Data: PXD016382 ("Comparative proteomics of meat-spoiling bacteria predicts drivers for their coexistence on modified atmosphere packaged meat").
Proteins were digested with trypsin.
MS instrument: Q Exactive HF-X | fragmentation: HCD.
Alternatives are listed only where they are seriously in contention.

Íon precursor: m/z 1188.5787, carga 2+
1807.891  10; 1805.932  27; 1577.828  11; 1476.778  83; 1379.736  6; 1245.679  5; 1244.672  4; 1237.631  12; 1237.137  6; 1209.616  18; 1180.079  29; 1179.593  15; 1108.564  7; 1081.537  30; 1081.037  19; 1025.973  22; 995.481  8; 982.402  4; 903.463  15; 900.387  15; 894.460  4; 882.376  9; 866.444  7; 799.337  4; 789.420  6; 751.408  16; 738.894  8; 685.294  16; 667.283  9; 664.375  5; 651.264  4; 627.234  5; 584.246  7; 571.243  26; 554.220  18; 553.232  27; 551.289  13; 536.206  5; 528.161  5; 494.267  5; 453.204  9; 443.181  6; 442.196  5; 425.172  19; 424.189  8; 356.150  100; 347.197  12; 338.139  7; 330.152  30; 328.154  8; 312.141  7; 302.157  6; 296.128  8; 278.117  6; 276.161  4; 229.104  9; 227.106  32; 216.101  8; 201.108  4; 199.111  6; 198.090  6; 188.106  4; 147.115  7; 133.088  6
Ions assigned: 147.115 (y1), 276.161 (y2), 347.197 (y3), 494.267 (y4), 551.289 (y5), 664.375 (y6), 751.408 (y7), 866.444 (y8), 995.481 (y9), 1108.564 (y10), 1209.616 (y11), 1379.736 (y13), 1476.778 (y14), 738.894 (y14++), 1577.828 (y15), 789.420 (y15++), 1805.932 (y17), 903.463 (y17++), 1081.037 (y20++), 216.101 (b2), 442.196 (b4), 571.243 (b5), 799.337 (b7), 900.387 (b8), 894.460 (y17-H2O++), 198.090 (b2-H2O), 296.128 (b3-NH3), 424.189 (b4-H2O), 425.172 (b4-NH3), 553.232 (b5-H2O), 554.220 (b5-NH3), 651.264 (b6-NH3), 882.376 (b8-H2O), 188.106 (a2), 1180.079 (precursor-NH3++), 199.111 (int. TP), 201.108 (int. PM-CO), 227.106 (int. PE), 229.104 (int. PM), 312.141 (int. PMT-H2O), 330.152 (int. PMT), 338.139 (int. PEE-H2O), 356.150 (int. PEE), 443.181 (int. SPEE), 453.204 (int. PEEP), 584.246 (int. PEEPM), 685.294 (int. PEEPMT), 1081.537 (y20++ 13C)
Top hit: QSPEEPMTPGITLEDSLGFAEK
P(correct): 99%
Molecular formula: C103H162N24O38S
Mass error: +9.5 ppm
Matched intensity: 85%
Observed mass: 2375.143 Da
Order not fixed by the main ion series: Q1-S2, P3-E4, P6-M7, G10-I11